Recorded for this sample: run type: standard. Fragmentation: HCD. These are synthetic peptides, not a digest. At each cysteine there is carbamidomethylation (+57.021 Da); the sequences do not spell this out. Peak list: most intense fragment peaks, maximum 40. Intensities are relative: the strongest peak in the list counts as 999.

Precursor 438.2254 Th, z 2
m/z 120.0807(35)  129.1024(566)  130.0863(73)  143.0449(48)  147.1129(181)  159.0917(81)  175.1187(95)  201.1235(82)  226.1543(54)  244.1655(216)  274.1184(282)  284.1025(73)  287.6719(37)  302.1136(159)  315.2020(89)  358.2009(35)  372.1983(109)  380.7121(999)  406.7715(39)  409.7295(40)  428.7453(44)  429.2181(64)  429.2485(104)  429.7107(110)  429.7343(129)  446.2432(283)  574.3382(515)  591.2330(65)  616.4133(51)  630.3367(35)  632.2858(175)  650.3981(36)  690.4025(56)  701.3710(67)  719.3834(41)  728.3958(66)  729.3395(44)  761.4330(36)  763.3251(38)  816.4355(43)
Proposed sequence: DWKMAPK, probability 0.99
Formula: C40H62N10O10S
Neutral mass: 874.436 Da
Stretches of unproven order: none
Peaks accounted for:
147.1129	y1 +K
244.1655	y2 +P
315.2020	y3 +A
446.2432	y4 +M
574.3382	y5 +K
287.6719	y5^2
380.7121	y6^2 +W
302.1136	b2 +DW
632.2858	b5 +KMA
729.3395	b6 +P
129.1024	y1-H2O
130.0863	y1-NH3
226.1543	y2-H2O
372.1983	y6-NH3^2
284.1025	b2-H2O
274.1184	a2
429.2181	prec-H2O^2
429.7107	prec-NH3^2
159.0917	imm W